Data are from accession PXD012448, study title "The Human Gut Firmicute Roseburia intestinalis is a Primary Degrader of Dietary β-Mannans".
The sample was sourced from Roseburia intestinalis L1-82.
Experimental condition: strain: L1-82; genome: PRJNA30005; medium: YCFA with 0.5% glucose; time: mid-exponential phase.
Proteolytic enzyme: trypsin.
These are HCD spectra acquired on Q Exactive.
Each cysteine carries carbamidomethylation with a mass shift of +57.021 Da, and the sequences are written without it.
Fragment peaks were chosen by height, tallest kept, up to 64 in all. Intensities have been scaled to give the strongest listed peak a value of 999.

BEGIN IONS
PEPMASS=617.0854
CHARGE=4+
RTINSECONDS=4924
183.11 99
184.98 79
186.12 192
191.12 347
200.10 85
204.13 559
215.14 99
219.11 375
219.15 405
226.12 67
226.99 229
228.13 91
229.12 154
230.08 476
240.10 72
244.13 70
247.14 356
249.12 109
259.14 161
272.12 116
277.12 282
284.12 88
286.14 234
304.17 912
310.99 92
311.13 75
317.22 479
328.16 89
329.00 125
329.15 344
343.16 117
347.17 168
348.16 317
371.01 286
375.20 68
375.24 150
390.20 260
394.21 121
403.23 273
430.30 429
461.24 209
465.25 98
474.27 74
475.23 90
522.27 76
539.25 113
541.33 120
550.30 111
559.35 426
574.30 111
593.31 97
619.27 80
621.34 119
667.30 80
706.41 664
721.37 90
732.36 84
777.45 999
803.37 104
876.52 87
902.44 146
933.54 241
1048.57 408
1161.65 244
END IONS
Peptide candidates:
  GVFVFAQQVDNVLDGVAFELLGK, 0.99
PTMs: none; Elemental formula: C115H177N27O33; Calculated monoisotopic mass: 2464.3002 Da; Mass error: +5.0 ppm; Backbone bonds with an ion: 14 of 22; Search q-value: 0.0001; Protein match: Caffeyl-CoA reductase-Etf complex subunit CarE (etfA, C7G573); Location: 8-30; Measured neutral mass: 2464.312 Da; Residues whose order the peaks leave open: G1-F3, Q7-V12, G22-K23
Fragment annotation: 186.12: y(2)-H2O, 191.12: internal FA-CO, 200.10: internal AQ, 204.13: y(2), 219.11: internal FA, 219.15: internal VF-CO, 228.13: internal QV, 229.12: internal LD, 230.08: internal DN, 247.14: internal VF, 249.12: internal FE-CO, 272.12: internal DGV, 277.12: internal FE, 286.14: internal LDG, 304.17: b(3), 317.22: y(3), 328.16: internal AQQ, 329.15: internal VDN, 343.16: internal QVD, 347.17: internal FAQ, 348.16: internal AFE, 375.20: internal GVAF, 375.24: a(4), 390.20: internal FEL, 394.21: internal FVF, 403.23: b(4), 430.30: y(4), 461.24: internal AFEL, 465.25: internal FVFA, 475.23: internal FAQQ, 541.33: y(5)-H2O, 550.30: b(5), 559.35: y(5), 621.34: b(6), 706.41: y(6), 777.45: y(7), 876.52: y(8), 933.54: y(9), 1048.57: y(10), 1161.65: y(11)